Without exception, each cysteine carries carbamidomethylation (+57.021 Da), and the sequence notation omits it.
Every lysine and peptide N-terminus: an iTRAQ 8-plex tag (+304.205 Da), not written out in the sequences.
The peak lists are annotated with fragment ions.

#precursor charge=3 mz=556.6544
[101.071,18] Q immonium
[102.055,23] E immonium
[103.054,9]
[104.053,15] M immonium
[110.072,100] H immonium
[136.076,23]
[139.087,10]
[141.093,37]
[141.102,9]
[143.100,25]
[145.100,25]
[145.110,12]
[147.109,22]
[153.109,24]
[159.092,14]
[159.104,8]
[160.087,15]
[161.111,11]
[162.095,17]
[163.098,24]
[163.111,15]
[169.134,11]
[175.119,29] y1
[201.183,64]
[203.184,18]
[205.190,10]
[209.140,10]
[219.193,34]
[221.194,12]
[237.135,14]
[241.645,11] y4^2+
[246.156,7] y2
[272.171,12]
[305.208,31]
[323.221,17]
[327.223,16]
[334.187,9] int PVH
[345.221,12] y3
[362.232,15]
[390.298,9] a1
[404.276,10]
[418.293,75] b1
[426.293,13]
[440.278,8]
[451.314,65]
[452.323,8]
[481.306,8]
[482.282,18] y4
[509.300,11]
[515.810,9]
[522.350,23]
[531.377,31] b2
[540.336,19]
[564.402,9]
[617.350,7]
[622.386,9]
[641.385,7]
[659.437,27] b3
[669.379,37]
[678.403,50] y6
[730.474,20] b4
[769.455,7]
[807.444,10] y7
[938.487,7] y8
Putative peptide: LLQAMEPVHVAR
Posterior probability: 0.99
Calculated mass: 1666.9496 Da | Mass error: -4.9 ppm | Matched intensity: 37% | Cleavages seen: 10 of 11 | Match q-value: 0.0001 | Neutral mass: 1666.941 Da | Stretches of unproven order: P7-V8

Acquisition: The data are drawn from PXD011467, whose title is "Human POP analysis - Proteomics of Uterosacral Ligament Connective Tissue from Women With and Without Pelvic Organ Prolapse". Sample organism: Homo sapiens. Sample details: material: uterosacral ligament connective tissue. Protein cleavage by trypsin. Acquisition was done on Q Exactive.